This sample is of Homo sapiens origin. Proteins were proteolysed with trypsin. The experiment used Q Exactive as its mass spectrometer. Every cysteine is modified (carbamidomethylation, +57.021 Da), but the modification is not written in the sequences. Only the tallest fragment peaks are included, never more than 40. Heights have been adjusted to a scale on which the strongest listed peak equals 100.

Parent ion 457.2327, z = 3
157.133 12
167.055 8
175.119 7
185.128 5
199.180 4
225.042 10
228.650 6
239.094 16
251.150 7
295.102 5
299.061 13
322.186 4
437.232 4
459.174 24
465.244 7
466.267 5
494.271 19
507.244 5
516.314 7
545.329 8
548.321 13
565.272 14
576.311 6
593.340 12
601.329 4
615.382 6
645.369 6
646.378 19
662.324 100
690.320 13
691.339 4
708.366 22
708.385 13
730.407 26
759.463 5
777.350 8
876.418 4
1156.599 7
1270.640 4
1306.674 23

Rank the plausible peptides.
1. DKLHVDPENFR | 0.99

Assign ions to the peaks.
662.324 is y5, 708.366 is b6, 494.271 is b4, 565.272 is y4, 593.340 is b5, 777.350 is y6, 465.244 is internal LHVD, 175.119 is y1, 251.150 is internal LH, 576.311 is b5-NH3, 507.244 is y8++, 691.339 is b6-NH3, 876.418 is y7, 322.186 is y2

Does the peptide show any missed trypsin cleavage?
Yes, 1; the enzyme did not cut after K2.

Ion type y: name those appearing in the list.
y1, y2, y4, y5, y6, y7 and y8.

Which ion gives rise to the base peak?
For m/z 662.324, the assignment is y5: the last 5 residues (PENFR), charge 1+.

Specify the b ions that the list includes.
b4, b5 and b6.